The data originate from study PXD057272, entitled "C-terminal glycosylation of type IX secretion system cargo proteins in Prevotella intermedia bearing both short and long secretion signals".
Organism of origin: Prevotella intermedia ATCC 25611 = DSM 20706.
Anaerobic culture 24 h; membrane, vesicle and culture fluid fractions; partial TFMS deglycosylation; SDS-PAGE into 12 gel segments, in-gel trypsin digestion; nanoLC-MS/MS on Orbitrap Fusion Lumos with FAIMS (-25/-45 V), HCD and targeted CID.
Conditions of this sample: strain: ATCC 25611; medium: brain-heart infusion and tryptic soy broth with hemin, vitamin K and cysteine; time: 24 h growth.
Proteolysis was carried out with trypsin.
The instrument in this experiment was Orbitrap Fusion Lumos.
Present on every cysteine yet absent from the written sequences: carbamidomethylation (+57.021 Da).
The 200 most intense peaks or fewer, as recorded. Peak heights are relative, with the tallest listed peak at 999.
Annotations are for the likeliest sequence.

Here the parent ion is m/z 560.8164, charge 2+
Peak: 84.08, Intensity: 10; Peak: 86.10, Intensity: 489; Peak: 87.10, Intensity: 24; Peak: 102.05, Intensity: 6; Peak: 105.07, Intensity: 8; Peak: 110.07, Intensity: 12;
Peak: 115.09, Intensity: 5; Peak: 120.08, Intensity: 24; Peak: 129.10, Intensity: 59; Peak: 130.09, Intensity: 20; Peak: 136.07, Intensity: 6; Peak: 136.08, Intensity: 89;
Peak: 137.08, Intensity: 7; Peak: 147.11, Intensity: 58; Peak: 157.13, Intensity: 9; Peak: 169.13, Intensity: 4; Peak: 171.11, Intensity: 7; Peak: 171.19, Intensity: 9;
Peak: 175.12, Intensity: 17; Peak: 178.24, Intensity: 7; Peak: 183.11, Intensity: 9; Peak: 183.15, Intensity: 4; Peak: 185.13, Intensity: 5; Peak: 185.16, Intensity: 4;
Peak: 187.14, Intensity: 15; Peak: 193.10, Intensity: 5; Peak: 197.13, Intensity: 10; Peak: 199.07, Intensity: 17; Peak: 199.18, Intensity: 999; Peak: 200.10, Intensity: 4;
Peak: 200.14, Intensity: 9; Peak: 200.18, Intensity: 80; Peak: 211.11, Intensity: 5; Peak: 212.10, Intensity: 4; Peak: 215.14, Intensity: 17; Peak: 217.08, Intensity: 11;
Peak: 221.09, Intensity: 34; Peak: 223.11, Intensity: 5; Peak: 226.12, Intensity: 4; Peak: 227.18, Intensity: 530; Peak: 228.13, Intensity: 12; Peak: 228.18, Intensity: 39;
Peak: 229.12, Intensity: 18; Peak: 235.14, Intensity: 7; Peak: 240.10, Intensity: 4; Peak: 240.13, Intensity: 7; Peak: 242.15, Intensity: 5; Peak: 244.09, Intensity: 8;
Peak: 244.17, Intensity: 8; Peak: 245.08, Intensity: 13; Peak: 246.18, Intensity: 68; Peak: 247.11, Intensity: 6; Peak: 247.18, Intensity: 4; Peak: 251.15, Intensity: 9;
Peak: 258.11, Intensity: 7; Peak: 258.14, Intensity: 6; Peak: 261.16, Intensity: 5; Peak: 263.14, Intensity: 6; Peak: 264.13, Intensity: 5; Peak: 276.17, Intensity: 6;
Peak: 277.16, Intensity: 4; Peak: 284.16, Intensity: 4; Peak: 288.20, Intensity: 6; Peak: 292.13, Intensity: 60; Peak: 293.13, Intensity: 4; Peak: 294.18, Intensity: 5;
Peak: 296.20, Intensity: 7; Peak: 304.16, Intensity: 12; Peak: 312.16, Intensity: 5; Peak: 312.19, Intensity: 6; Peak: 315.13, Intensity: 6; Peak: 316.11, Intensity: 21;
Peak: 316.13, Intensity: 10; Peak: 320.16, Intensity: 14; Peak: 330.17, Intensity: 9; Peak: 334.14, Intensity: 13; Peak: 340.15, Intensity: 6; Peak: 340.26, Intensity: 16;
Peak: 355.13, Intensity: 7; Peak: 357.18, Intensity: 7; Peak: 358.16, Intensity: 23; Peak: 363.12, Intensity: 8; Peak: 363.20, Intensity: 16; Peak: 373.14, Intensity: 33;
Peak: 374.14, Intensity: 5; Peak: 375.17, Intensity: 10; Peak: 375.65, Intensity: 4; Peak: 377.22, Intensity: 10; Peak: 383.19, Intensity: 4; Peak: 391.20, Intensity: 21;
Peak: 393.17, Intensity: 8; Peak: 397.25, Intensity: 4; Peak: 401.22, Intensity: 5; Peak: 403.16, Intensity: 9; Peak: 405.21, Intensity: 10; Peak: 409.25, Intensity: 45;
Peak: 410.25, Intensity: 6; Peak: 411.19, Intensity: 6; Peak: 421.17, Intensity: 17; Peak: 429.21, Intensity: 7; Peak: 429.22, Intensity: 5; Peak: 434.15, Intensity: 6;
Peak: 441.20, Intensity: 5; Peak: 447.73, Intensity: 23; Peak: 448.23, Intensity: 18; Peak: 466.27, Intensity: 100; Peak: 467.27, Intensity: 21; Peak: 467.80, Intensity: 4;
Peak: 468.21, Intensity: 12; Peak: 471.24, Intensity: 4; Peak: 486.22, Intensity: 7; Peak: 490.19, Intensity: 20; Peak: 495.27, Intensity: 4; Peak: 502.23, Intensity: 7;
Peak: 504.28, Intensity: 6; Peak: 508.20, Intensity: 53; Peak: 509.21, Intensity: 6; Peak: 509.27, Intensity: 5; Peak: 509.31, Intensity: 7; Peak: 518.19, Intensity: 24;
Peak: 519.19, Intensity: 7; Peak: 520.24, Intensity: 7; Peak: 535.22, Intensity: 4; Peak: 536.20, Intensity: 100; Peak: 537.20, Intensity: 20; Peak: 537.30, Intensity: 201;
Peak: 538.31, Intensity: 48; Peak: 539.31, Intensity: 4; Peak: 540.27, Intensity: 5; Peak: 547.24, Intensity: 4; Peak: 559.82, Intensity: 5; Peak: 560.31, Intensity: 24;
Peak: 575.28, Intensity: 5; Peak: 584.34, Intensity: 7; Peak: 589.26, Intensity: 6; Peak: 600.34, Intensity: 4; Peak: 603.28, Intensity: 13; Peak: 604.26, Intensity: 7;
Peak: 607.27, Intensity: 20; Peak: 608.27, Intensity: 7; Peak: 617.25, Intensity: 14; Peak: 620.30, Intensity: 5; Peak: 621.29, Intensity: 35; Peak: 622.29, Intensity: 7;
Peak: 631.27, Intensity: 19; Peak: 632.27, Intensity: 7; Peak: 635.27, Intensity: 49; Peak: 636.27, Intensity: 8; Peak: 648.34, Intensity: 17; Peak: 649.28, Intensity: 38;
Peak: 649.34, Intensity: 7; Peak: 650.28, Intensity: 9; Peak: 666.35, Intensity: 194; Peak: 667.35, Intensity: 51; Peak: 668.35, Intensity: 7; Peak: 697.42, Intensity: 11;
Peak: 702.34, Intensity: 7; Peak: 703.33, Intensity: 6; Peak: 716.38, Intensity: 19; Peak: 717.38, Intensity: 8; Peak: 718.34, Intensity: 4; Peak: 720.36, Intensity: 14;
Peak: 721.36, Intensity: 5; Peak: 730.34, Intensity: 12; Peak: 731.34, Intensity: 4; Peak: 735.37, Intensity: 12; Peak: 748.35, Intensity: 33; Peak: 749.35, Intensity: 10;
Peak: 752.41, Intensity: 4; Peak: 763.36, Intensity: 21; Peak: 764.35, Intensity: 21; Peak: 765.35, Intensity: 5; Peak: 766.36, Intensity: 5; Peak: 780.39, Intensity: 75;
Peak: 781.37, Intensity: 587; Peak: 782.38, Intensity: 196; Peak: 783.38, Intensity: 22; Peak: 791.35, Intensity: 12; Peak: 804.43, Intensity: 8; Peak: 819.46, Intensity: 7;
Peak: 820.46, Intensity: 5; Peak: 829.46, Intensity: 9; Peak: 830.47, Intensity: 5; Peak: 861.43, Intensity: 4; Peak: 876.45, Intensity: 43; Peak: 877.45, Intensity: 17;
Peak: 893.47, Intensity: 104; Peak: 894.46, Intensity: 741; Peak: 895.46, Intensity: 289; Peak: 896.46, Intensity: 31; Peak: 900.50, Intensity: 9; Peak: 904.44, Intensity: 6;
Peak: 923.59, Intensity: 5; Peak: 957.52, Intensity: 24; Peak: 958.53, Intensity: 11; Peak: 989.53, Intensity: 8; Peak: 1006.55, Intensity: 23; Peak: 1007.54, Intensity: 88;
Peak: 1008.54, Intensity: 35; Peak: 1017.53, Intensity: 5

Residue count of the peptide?
It contains 10 residues.

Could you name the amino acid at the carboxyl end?
Lysine, written K.

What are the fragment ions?
84.08 is immonium K-17, 86.10 is immonium L/I, 87.10 is immonium L/I M+1, 102.05 is immonium E, 129.10 is y1-18, 130.09 is y1-17, 136.08 is immonium Y, 137.08 is immonium Y M+1, 147.11 is y1, 193.10 is int GY-28, 199.18 is a2, 200.18 is a2 M+1, 217.08 is int N(deam)E-28, 221.09 is int GY, 227.18 is b2, 228.18 is b2 M+1, 229.12 is int LN(deam), 235.14 is int YV-28, 240.10 is int EAG-18, 245.08 is int N(deam)E, 246.18 is y2, 247.18 is y2 M+1, 258.11 is int EAG, 263.14 is int YV, 292.13 is int AGY, 293.13 is int AGY M+1, 316.11 is int N(deam)EA, 320.16 is int GYV, 340.15 is int LN(deam)E-18, 340.26 is b3, 358.16 is int LN(deam)E, 373.14 is int N(deam)EAG, 374.14 is int N(deam)EAG M+1, 391.20 is int AGYV, 409.25 is y3, 410.25 is y3 M+1, 421.17 is int EAGY, 447.73 is y8(2+), 448.23 is y8(2+) M+1, 466.27 is y4, 467.27 is y4 M+1, 471.24 is int LLN(deam)E, 495.27 is y9-18(2+), 537.30 is y5, 538.31 is y5 M+1, 539.31 is y5 M+2, 648.34 is y6-18, 649.34 is y6-18 M+1, 666.35 is y6, 667.35 is y6 M+1, 668.35 is y6 M+2, 763.36 is y7-18, 764.35 is y7-17, 765.35 is y7-17 M+1, 781.37 is y7, 782.38 is y7 M+1, 783.38 is y7 M+2, 876.45 is y8-18, 877.45 is y8-18 M+1, 894.46 is y8, 895.46 is y8 M+1, 896.46 is y8 M+2, 989.53 is y9-18, 1007.54 is y9, 1008.54 is y9 M+1

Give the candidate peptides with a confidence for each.
LLLN(deam)EAGYVK
Match confidence: very strong, 99%

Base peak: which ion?
m/z 199.18 is assigned as a2, that is, the first 2 residues (LL), charge 1+, minus CO.